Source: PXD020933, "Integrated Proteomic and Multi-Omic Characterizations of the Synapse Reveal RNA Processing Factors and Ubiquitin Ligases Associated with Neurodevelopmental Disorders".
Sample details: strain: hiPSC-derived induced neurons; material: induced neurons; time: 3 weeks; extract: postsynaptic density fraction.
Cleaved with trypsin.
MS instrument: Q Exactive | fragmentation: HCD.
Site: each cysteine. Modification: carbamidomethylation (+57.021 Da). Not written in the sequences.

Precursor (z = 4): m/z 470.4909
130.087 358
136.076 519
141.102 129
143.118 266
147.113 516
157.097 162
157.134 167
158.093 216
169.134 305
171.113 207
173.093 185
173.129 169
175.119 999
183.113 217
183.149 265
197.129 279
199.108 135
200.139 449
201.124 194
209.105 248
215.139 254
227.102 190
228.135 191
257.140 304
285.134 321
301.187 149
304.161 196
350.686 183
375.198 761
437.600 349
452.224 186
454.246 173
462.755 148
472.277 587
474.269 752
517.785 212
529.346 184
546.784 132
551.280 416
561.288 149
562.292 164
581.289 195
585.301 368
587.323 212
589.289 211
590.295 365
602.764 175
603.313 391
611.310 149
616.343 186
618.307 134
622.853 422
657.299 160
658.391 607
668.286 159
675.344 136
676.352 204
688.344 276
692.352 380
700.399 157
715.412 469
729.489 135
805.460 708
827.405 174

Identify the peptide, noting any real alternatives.
SKGCGVVKFESPEVAER [99%]

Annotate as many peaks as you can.
175.119 -> y1+ | 304.161 -> y2+ | 375.198 -> y3+ | 474.269 -> y4+ | 603.313 -> y5+ | 350.686 -> y6++ | 688.344 -> b7+ | 546.784 -> b10++ | 590.295 -> b11++ | 158.093 -> y1-NH3+ | 585.301 -> y5-H2O+ | 199.108 -> b2-NH3+ | 581.289 -> b11-H2O++

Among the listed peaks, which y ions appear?
y1, y2, y3, y4, y5 and y6.

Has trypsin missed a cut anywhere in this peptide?
2 in total, after K2 and K8.

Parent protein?
Heterogeneous nuclear ribonucleoprotein M (HNRNPM, P52272, Homo sapiens), residues 691 to 707; number of other genes with the same peptide: 1.